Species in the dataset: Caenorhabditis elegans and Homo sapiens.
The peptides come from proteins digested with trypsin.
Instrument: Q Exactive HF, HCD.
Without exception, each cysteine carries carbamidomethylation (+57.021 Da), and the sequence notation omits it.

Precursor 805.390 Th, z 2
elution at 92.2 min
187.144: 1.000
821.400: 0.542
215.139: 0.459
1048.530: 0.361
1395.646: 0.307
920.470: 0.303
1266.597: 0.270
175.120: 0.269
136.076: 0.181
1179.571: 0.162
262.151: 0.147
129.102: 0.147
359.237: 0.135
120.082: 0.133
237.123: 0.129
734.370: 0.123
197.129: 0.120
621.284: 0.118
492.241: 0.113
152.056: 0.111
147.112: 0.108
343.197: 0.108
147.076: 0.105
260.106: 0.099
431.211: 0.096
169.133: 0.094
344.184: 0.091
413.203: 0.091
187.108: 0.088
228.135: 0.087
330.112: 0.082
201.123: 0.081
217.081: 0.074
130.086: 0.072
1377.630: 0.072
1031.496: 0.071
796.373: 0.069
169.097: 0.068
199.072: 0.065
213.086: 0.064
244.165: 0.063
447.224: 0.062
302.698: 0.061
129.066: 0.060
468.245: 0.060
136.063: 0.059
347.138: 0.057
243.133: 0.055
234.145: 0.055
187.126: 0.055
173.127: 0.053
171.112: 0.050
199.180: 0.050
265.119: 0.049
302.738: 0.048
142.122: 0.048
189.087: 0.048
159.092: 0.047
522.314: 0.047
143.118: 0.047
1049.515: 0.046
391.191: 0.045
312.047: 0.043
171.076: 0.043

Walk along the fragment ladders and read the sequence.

The precursor ion (m/z 805.390, charge 2+) has a neutral mass of 1608.765 Da.

The y series is read from the C-terminus and starts from water plus a proton (19.018):
y1 175.120: +156.102 = R
y2 262.151: +87.031 = S
y3 391.191: +129.040 = E
y4 492.241: +101.050 = T
y5 621.284: +129.043 = E
y6 734.370: +113.086 = L/I
y7 821.400: +87.030 = S
y8 920.470: +99.070 = V
y9 1048.530: +128.060 = Q
y10 1179.571: +131.041 = M
y11 1266.597: +87.026 = S
y12 1395.646: +129.049 = E
Between the last y ion and the whole peptide (MH+): 214.13 = maybe L/I + T; order not shown

Starting from a proton (1.007), the b series reads from the N-terminus:
b2 215.139: +214.132 = maybe L/I + T; order not shown
b3 344.184: +129.045 = E
b4 431.211: +87.027 = S

Reading, N- to C-terminus: (214.132 Da)ESMQVSLETESR (unresolved stretches are given as masses). L is written for L/I.

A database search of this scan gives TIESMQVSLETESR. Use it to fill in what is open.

214.132 Da is TI, whose residues add up to 214.132.
The peptide's calculated mass is 1608.767 Da.

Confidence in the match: confident, 99%
Interpreted peaks:
169.097  int(VS-H2O)
173.127  int(SL-CO)
175.120  y1
187.108  int(VS)
187.144  a2
189.087  int(ES-CO)
197.129  b2-H2O
199.072  int(ES-H2O)
201.123  int(SL)
215.139  b2
217.081  int(ES)
228.135  int(QV)
243.133  int(IE)
260.106  int(MQ)
262.151  y2
344.184  b3
347.138  int(SMQ)
391.191  y3
413.203  b4-H2O
431.211  b4
492.241  y4
621.284  y5
734.370  y6
821.400  y7
920.470  y8
1031.496  y9-NH3
1048.530  y9
1179.571  y10
1266.597  y11
1377.630  y12-H2O
1395.646  y12